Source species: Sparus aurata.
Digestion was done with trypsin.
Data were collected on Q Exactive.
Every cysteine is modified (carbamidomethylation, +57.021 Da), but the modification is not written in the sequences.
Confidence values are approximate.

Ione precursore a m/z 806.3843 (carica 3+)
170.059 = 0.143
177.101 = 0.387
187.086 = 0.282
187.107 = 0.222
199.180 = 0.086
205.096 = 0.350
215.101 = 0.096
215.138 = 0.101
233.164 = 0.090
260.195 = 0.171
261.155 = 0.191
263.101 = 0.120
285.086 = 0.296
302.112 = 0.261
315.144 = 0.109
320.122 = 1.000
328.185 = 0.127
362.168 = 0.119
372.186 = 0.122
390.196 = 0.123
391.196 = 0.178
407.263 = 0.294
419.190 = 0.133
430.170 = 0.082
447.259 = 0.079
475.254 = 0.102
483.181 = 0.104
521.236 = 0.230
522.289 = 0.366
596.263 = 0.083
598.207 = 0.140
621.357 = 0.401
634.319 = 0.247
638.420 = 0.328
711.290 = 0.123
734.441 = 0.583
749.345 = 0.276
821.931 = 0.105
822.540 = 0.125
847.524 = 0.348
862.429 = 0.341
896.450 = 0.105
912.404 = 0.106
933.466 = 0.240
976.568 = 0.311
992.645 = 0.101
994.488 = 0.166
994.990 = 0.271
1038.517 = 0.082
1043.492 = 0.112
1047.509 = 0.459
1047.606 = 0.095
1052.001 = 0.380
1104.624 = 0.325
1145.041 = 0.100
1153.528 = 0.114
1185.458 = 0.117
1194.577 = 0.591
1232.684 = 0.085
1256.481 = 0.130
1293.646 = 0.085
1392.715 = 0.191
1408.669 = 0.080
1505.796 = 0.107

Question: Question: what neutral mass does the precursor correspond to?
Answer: First m/z − 1.00728, then × 3: 2416.131 Da.

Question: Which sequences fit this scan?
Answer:
1. GAWDSEEHLCQGAEILVDFIK 99%

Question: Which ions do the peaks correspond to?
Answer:
260.195 → y2
315.144 → b3
328.185 → internal-LVD
362.168 → internal-VDF
407.263 → y3
430.170 → b4
475.254 → internal-LVDF
483.181 → internal-SEEH
522.289 → y4
621.357 → y5
734.441 → y6
821.931 → y14 2+
847.524 → y7
976.568 → y8
994.488 → y17 2+
994.990 → y17 2+ 13C
1043.492 → y18-NH3 2+
1047.606 → y9
1052.001 → y18 2+
1104.624 → y10
1145.041 → y19 2+
1185.458 → b10
1232.684 → y11
1392.715 → y12
1505.796 → y13

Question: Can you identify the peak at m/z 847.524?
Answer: It is y7 at m/z 847.524: the last 7 residues (ILVDFIK), charge 1+.